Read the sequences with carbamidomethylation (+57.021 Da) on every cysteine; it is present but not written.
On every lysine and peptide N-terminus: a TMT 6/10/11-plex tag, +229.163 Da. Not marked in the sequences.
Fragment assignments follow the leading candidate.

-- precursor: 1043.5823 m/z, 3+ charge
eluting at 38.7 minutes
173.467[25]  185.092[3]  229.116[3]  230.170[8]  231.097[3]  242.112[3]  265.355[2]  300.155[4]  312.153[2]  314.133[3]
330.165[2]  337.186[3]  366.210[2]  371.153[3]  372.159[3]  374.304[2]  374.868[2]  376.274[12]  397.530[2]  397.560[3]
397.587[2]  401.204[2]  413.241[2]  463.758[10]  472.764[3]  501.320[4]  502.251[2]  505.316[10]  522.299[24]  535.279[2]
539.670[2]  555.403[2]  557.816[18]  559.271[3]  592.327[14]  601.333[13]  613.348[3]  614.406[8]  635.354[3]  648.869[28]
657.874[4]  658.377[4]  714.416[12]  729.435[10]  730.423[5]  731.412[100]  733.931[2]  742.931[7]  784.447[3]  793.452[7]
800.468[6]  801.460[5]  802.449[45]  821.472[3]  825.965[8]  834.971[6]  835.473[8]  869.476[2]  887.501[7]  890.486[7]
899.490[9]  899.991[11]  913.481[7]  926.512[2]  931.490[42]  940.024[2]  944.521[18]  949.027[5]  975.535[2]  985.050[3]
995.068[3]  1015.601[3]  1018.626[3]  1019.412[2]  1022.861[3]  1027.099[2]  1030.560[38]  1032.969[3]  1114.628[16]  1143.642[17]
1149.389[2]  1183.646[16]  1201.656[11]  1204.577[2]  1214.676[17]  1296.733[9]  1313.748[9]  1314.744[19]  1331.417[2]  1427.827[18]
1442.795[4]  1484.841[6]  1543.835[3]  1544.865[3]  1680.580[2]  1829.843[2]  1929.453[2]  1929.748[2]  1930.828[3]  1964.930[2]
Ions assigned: {"int(ID)": 229.116, "tag ion": 230.170, "int(TE)": 231.097, "int(IDA)": 300.155, "int(TEV-H2O)": 312.153, "int(TEV)": 330.165, "y4²⁺": 366.210, "y1": 376.274, "int(TEVA)": 401.204, "int(LIDA)": 413.241, "b3": 501.320, "y2": 505.316, "b4": 614.406, "y10-NH3²⁺": 648.869, "b5": 729.435, "y4": 731.412, "b6": 800.468, "y5": 802.449, "b7": 887.501, "y15-NH3²⁺": 899.490, "y15-NH3²⁺+i": 899.991, "y6-H2O": 913.481, "b8-H2O": 926.512, "y6": 931.490, "b8": 944.521, "y7": 1030.560, "b10": 1114.628, "y8": 1143.642, "b11-H2O": 1183.646, "b11": 1201.656, "y9": 1214.676, "b12-H2O": 1296.733, "y10": 1313.748, "b12": 1314.744, "b13": 1427.827, "y11": 1442.795, "b14": 1484.841, "y12": 1543.835}
Top hit: TGLIDASGVASLLGTTEVAIVEAPEEK (almost certain)
Mods: only the fixed ones
Calculated mass: 3127.7270 Da
Precursor mass error: -0.6 ppm
Backbone bonds with an ion: 22 of 26
Source protein: Mitochondrial heat shock protein 60-like protein (CTHT_0006080, G0RYB3)
Observed mass: 3127.725 Da
Residues whose order the peaks leave open: T1-L3, V9-A10, P24-E25

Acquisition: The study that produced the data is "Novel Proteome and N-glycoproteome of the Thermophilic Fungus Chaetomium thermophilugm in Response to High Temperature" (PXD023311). Sample source (organism): Thermochaetoides thermophila. The proteins had been digested by trypsin. Spectra from Q Exactive Plus, fragmentation method HCD.